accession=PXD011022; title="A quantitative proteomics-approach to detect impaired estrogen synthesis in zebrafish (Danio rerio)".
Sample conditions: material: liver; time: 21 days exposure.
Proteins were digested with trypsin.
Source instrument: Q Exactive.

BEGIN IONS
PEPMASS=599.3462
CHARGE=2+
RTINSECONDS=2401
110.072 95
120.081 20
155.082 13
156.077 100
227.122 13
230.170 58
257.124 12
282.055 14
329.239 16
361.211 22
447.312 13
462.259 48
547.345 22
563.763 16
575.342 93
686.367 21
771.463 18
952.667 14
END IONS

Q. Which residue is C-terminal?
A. Histidine, H.

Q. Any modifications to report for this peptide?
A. Yes, report a TMT 6/10/11-plex tag on the N-terminus.

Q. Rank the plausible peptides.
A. [TMT6plex]-MTLPVVATH - 0.99

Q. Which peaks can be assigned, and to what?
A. y(1) at 156.077 | immonium H at 110.072 | b(3) at 575.342 | whole tag at 230.170 | b(2) at 462.259 | b(1) at 361.211 | a(3) at 547.345 | b(5) at 771.463 | y(2) at 257.124